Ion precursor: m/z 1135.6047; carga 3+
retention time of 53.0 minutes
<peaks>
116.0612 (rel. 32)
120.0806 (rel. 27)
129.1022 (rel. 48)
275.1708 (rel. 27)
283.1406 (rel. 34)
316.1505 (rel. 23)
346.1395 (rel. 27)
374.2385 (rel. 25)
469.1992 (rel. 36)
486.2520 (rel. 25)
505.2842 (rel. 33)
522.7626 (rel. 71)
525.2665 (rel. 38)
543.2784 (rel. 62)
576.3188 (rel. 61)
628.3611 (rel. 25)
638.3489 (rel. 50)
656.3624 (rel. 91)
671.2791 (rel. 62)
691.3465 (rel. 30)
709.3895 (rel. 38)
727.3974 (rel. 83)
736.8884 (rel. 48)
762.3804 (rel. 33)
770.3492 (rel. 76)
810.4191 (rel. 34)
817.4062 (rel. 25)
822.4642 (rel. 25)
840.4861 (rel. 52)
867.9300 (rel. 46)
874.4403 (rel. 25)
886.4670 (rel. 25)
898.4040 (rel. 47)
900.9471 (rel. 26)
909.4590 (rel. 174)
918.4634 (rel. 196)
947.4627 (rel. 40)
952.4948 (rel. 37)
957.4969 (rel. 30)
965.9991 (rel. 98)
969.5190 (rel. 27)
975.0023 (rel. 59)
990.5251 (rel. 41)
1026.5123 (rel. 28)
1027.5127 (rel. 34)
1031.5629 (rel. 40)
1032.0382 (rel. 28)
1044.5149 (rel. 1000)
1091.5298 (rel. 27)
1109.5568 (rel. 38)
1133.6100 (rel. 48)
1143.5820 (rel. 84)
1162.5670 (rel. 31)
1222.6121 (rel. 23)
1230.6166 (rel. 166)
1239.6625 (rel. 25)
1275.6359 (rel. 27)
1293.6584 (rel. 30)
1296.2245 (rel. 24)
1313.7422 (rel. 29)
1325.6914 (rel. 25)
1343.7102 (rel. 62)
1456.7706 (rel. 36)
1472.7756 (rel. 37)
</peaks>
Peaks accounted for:
y2 +QK	275.1708
y3 +V	374.2385
y4 +M	505.2842
y5 +A	576.3188
y6 +D	691.3465
y7 +A	762.3804
y9 +GQ	947.4627
y10 +P	1044.5149
y10(2+)	522.7626
y11 +V	1143.5820
y12 +S	1230.6166
y13 +L	1343.7102
y14 +L	1456.7706
b5	486.2520
b6 +G	543.2784
b7 +I	656.3624
b8 +A	727.3974
b9 +I	840.4861
b10 +E	969.5190
b13 +NKN	1325.6914
b14 +F	1472.7756
b14(2+)	736.8884
b15(2+) +F	810.4191
b16(2+) +D	867.9300
b17(2+) +T	918.4634
b18(2+) +L	975.0023
b19(2+) +L	1031.5629
y1-H2O	129.1022
y10-H2O	1026.5123
y19-NH3(2+)	1032.0382
b6-H2O	525.2665
b7-H2O	638.3489
b8-H2O	709.3895
b9-H2O	822.4642
b17-H2O(2+)	909.4590
b18-H2O(2+)	965.9991
internal PGQ	283.1406
immonium F	120.0806
y10-H2O isotope	1027.5127
Peptide matches:
#1 ALTEAGIAIENKNFFDTLLLSVPGQADAMVQK: 0.90
Mods: none
Molecular formula: C152H246N38O48S
Intensity explained: 79%
Cleavages seen: 23 of 31
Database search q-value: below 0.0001
Organism: Akkermansia muciniphila
Neutral mass: 3403.792 Da

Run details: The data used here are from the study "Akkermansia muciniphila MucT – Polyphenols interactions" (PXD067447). The sample material stems from Akkermansia muciniphila ATCC BAA-835. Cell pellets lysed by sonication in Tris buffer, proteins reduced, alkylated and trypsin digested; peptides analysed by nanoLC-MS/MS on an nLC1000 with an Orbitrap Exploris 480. Sample conditions: strain: MucT (ATCC BAA-835); material: cells; medium: basal medium; treatment: vehicle control; time: 21 h. The protease used was trypsin. The instrument in this experiment was Orbitrap Exploris 480; ions were fragmented by HCD.